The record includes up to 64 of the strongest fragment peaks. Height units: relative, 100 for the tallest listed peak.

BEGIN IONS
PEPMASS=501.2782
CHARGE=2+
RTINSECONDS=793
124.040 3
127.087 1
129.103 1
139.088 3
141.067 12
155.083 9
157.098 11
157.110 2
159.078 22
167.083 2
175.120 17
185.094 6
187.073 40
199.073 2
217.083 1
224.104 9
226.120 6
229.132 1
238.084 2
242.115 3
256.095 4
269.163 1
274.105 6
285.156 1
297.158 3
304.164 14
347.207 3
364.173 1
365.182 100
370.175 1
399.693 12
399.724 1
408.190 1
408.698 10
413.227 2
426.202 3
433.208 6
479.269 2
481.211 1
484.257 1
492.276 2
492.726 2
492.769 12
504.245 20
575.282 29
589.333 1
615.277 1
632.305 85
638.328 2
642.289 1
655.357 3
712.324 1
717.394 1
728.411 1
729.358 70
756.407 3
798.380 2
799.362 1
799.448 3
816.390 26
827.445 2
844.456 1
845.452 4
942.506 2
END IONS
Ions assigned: y1 +R 175.120 | y3 +TA 347.207 | y5 +LE 589.333 | y6 +Q 717.394 | y7 +Q 845.452 | b3 +RQQ 413.227 | b5 +LE 655.357 | b6 +T 756.407 | b7 +A 827.445 | y1-H2O 157.110 | y2-NH3 229.132 | b5-NH3 638.328 | a6 728.411 | a7 799.448 | parent-H2O++ 492.276 | parent-NH3++ 492.769
Peptide: RQQLETAR
Match confidence: 85%
Monoisotopic mass: 1000.5414 Da
Matched intensity: 10%
Precursor neutral mass: 1000.542 Da
Specificity: one end was not made by the enzyme
Order taken from the database: L4-E5

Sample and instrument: Peptides were produced with trypsin as the protease. Mass spectrometer: Orbitrap Exploris 480. Fragmentation method: HCD.